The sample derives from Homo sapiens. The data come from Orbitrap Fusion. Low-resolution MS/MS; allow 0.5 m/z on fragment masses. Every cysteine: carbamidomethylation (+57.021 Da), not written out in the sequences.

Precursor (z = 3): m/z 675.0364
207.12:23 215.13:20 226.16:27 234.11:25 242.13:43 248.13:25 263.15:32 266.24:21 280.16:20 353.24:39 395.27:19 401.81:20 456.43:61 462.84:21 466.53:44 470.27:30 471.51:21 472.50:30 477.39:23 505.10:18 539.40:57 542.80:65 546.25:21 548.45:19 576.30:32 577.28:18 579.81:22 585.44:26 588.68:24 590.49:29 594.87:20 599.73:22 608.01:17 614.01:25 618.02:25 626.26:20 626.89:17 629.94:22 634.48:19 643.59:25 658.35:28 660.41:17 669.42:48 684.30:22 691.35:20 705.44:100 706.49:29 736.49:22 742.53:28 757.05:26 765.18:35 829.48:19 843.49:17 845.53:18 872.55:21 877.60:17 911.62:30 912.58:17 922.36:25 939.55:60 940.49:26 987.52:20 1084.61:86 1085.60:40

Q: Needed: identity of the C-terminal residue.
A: Lysine, symbol K.

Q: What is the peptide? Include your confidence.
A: LR(+10.01)PEAQPHPSAGPK(+8.01)PAESK(+8.01), near certain, 99%

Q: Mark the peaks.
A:
  705.44 b6
  1084.61 y11
  542.80 y11++
  939.55 b8
  539.40 y5
  669.42 prec-H2O+++
  242.13 y2
  1085.60 y11 M+1
  353.24 b6++ or y3-H2O
  470.27 b8++
  706.49 b6 M+1
  940.49 b8 M+1
  872.55 y17++
  280.16 b2
  401.81 b7++
  987.52 y10
  829.48 y8

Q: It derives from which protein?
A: Tight junction protein 1 (TJP1, Q07157), residues 1171 to 1189.

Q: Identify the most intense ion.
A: The signal at m/z 705.44 is annotated b6: the first 6 residues (LRPEAQ), charge 1+.